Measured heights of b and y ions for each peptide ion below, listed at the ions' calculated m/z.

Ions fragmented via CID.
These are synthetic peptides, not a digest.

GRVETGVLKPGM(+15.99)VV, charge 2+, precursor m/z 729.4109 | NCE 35
214.130 1 b2
217.155 1 y2
313.198 1 b3
350.193 1 b7 2+
364.190 1 y3
380.225 1 y7 2+
421.212 1 y4
442.241 6 b4
458.270 1 y9 2+
518.264 33 y5
519.309 7 b10 2+
543.289 3 b5
547.819 2 b11 2+
573.315 1 y11 2+
600.310 2 b6
621.337 2 b12 2+
622.850 1 y12 2+
646.359 9 y6
670.871 7 b13 2+
699.378 14 b7
759.443 3 y7
812.462 27 b8
858.512 1 y8
915.533 2 y9
940.557 100 b9
1016.581 4 y10
1037.610 1 b10
1094.632 1 b11
1145.623 1 y11
1241.667 1 b12
1244.692 1 y12
1340.735 1 b13

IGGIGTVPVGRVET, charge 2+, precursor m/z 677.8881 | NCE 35
228.134 2 b3
249.108 1 y2
341.218 2 b4
348.177 1 y3
379.214 1 y7 2+
398.240 1 b5
479.272 1 y9 2+
499.287 1 b6
504.278 2 y4
504.303 2 b11 2+
561.299 9 y5
564.325 2 y11 2+
592.835 2 y12 2+
598.356 22 b7
618.359 23 b13 2+
621.346 1 y13 2+
660.367 1 y6
695.409 1 b8
757.420 100 y7
794.477 4 b9
851.499 1 b10
856.489 10 y8
957.536 5 y9
1007.600 3 b11
1014.558 17 y10
1106.668 7 b12
1127.642 1 y11
1184.663 1 y12
1235.711 1 b13
1241.685 1 y13

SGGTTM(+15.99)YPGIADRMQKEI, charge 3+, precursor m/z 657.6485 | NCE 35
202.082 1 b3
259.153 1 y4 2+
261.145 1 y2
303.130 4 b4
389.239 1 y3
402.723 5 y6 2+
404.178 2 b5
460.237 2 y7 2+
495.755 5 y8 2+
517.298 3 y4
551.213 9 b6
552.298 8 y9 2+
580.808 7 y10 2+
629.335 49 y11 2+
648.339 27 y5
710.866 38 y12 2+
714.276 4 b7
784.384 61 y13 2+
791.853 3 b15 2+
804.440 3 y6
811.329 1 b8
834.908 100 y14 2+
855.901 3 b16 2+
868.351 1 b9
885.432 15 y15 2+
913.942 21 y16 2+
919.467 4 y7
920.422 6 b17 2+
942.453 4 y17 2+
981.435 1 b10
990.504 2 y8
1052.472 1 b11
1103.588 1 y9
1160.609 1 y10
1167.499 1 b12
1257.662 1 y11
1323.600 1 b13

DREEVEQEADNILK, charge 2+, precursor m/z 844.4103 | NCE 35
260.197 5 y2
272.135 1 b2
373.281 2 y3
401.178 1 b3
443.699 1 b7 2+
487.324 24 y4
508.220 3 b8 2+
530.221 9 b4
530.269 9 y9 2+
543.739 3 b9 2+
601.252 4 b10 2+
602.351 4 y5
629.289 12 b5
644.325 1 y11 2+
658.273 5 b11 2+
673.388 9 y6
708.846 1 y12 2+
714.815 29 b12 2+
758.332 19 b6
771.358 4 b13 2+
786.897 100 y13 2+
802.430 5 y7
886.390 13 b7
930.489 7 y8
1015.433 19 b8
1059.532 6 y9
1086.470 14 b9
1158.600 6 y10
1201.497 47 b10
1287.643 2 y11
1315.540 20 b11
1416.685 2 y12
1428.624 21 b12
1541.708 17 b13
1572.786 1 y13

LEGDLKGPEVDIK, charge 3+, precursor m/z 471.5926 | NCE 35
147.113 1 y1
243.134 14 b2
260.197 15 y2
300.155 1 b3
302.171 1 y5 2+
328.684 1 b6 2+
350.697 1 y6 2+
357.195 1 b7 2+
375.224 1 y3
379.208 1 y7 2+
405.721 1 b8 2+
415.182 3 b4
443.256 1 y8 2+
474.292 1 y4
499.798 12 y9 2+
519.777 1 b10 2+
528.266 1 b5
557.311 2 y10 2+
577.290 20 b11 2+
585.822 100 y11 2+
603.335 1 y5
633.832 1 b12 2+
650.343 11 y12 2+
656.361 1 b6
700.388 1 y6
713.383 1 b7
757.409 2 y7
810.436 1 b8
885.504 1 y8
939.478 1 b9
1038.547 1 b10
1153.573 1 b11

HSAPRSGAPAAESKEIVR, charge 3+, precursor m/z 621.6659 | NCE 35
175.119 1 y1
197.098 1 b4 2+
225.098 5 b2
274.187 1 y2
275.148 1 b5 2+
296.135 2 b3
318.664 1 b6 2+
322.708 1 y5 2+
347.175 1 b7 2+
366.224 9 y6 2+
382.694 2 b8 2+
387.271 8 y3
393.188 1 b4
430.745 2 y7 2+
431.220 2 b9 2+
466.264 4 y8 2+
466.738 10 b10 2+
502.257 10 b11 2+
516.314 19 y4
549.289 2 b5
550.309 18 y10 2+
566.778 16 b12 2+
585.828 2 y11 2+
610.294 37 b13 2+
614.338 1 y12 2+
636.321 1 b6
644.409 9 y5
657.854 1 y13 2+
674.342 7 b14 2+
693.343 1 b7
731.441 21 y6
735.905 1 y14 2+
738.863 5 b15 2+
764.380 11 b8
784.431 22 y15 2+
795.405 3 b16 2+
819.950 59 y16 2+
844.939 13 b17 2+
860.484 12 y7
861.433 5 b9
863.466 100 y17 2+
931.521 7 y8
932.470 6 b10
1002.558 3 y9
1003.507 4 b11
1099.611 3 y10
1132.549 5 b12
1170.648 1 y11
1219.581 1 b13
1227.669 1 y12
1314.701 1 y13
1347.676 1 b14

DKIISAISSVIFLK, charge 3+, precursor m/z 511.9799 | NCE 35
147.113 2 y1
179.110 2 b3 2+
204.136 1 y3 2+
235.652 1 b4 2+
244.129 7 b2
260.197 11 y2
279.168 3 b5 2+
310.213 3 y5 2+
314.687 8 b6 2+
353.729 10 y6 2+
357.213 28 b3
371.229 52 b7 2+
397.245 78 y7 2+
407.265 38 y3
414.745 41 b8 2+
453.787 18 y8 2+
458.261 9 b9 2+
470.297 24 b4
489.305 20 y9 2+
507.795 1 b10 2+
520.349 100 y4
532.821 8 y10 2+
557.329 7 b5
564.337 31 b11 2+
619.418 47 y5
628.366 96 b6
637.871 25 b12 2+
645.905 9 y12 2+
694.413 22 b13 2+
706.450 57 y6
709.953 4 y13 2+
741.451 52 b7
793.482 94 y7
828.483 8 b8
906.566 3 y8
915.515 3 b9
977.603 1 y9
1014.583 7 b10
1064.635 1 y10
1127.667 1 b11
1274.735 3 b12

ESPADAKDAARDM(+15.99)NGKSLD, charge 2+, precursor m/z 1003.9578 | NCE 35
385.172 1 b4
443.201 1 b9 2+
462.256 1 y4
500.199 2 b5
519.277 4 y5
526.245 1 y9 2+
571.236 3 b6
597.283 1 y11 2+
614.284 2 b12 2+
633.320 1 y6
654.796 1 y12 2+
687.801 8 b13 2+
699.331 2 b7
754.362 70 y14 2+
773.334 5 b15 2+
780.356 18 y7
811.876 4 y15 2+
814.358 13 b8
837.381 24 b16 2+
880.897 3 b17 2+
885.395 4 b9
895.921 23 y17 2+
937.439 100 b18 2+
939.437 39 y18 2+
956.432 3 b10
1051.484 6 y9
1112.533 9 b11
1122.521 4 y10
1193.558 30 y11
1227.560 21 b12
1308.585 14 y12
1374.595 3 b13
1436.680 3 y13
1488.638 2 b14
1507.717 4 y14
1545.660 1 b15
1622.744 1 y15
1673.755 1 b16

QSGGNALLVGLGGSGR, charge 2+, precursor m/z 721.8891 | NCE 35
216.098 1 b2
232.140 1 y2
273.119 1 b3
319.172 2 y3
330.141 1 b4
376.194 7 y4
408.240 1 y9 2+
433.215 32 y5
444.184 2 b5
500.301 2 y11 2+
515.221 2 b6
546.299 11 y6
557.322 1 y12 2+
603.321 100 y7
614.344 1 y14 2+
628.305 4 b7
657.860 2 y15 2+
702.389 50 y8
741.389 4 b8
815.473 46 y9
840.457 18 b9
897.479 4 b10
928.557 21 y10
999.595 8 y11
1010.563 9 b11
1067.584 3 b12
1113.637 2 y12
1124.606 1 b13
1170.659 2 y13
1211.638 2 b14
1227.680 6 y14
1268.659 1 b15
1314.712 1 y15